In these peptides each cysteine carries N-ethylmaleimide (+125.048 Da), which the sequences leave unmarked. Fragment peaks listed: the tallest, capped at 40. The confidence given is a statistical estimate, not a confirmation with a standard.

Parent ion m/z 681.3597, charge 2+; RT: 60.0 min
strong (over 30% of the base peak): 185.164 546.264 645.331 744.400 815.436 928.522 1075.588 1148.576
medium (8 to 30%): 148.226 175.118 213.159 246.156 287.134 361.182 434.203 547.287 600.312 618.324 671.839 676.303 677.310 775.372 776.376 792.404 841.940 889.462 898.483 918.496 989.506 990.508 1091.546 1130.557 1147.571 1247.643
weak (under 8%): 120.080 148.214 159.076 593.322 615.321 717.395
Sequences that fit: {"SAQFLAVVGQDAR": 0.99}
PTMs: none | Formula: C59H96N18O19 | Theoretical neutral mass: 1360.7099 Da | Error: -3.7 ppm | Intensity explained: 49% | Cleavages seen: 10 of 12 | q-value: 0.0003 | Termini: one end was not made by the enzyme | Residues the ladder does not order: S1-A2, G9-Q10
Peak assignments:
y1	175.118
y2	246.156
y3	361.182
y5	546.264
y6	645.331
y7	744.400
y8	815.436
y9	928.522
y10	1075.588
b2	159.076
b3	287.134
b4	434.203
b5	547.287
b6	618.324
b7	717.395
y11-18(2+)	593.322
b6-18	600.312
F immonium	120.080

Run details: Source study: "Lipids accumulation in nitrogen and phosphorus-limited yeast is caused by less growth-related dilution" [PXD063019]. Species listed for the study: Yarrowia lipolytica and Rhodotorula toruloides. Sample conditions: strain: IFO0880; material: cells; method: label-free data-dependent acquisition, Orbitrap Fusion Lumos. Digestion protease: trypsin. The data were collected using HCD fragmentation.